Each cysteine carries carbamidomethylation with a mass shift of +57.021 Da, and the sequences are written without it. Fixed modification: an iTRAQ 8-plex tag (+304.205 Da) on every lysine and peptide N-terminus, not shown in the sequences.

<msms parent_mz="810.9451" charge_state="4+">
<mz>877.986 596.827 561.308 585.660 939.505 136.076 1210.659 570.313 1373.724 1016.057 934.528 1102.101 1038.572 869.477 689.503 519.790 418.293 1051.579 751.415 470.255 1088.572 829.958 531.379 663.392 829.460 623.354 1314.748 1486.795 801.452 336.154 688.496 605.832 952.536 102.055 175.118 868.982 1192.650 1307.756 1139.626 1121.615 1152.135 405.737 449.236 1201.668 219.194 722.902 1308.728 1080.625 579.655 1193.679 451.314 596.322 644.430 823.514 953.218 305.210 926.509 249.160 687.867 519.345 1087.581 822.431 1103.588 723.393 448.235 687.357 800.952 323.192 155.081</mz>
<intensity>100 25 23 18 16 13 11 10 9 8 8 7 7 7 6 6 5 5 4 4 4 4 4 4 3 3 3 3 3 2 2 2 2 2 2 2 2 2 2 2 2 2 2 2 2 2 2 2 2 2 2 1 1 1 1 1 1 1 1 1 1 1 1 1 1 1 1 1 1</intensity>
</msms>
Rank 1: LTSGFEVTAYIPGVGHNLQEHSVVLIR (99%)
Modifications: only the fixed ones; Calculated mass: 3239.7610 Da; Bonds covered: 17 of 26; Source protein: Small ribosomal subunit protein uS12c (rps12, A0T0K4); Organism: Phaeodactylum tricornutum
Annotation: 102.055 immonium E; 136.076 immonium Y; 155.081 int PG; 175.118 y1; 305.210 whole tag; 336.154 int TAY; 418.293 b1; 449.236 int TAYI; 519.345 b2; 585.660 y16^3; 623.354 y17^3; 663.392 b4; 722.902 y12^2; 751.415 y13^2; 800.952 y14^2; 823.514 y7; 829.460 y15^2; 829.958 y15^2 isotope; 868.982 y16-H2O^2; 869.477 y16-NH3^2; 877.986 y16^2; 934.528 y17^2; 939.505 b6; 1016.057 y18^2; 1038.572 b7; 1051.579 y19^2; 1080.625 y9; 1102.101 y20^2; 1121.615 b8-H2O; 1139.626 b8; 1192.650 b9-H2O; 1210.659 b9; 1307.756 y11; 1373.724 b10; 1486.795 b11

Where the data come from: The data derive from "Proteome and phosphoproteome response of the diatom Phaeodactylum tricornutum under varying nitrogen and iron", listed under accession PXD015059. Organism(s): Phaeodactylum tricornutum. The sample: material: cells. Proteolysis was carried out with trypsin. Spectra were acquired on LTQ Orbitrap Velos.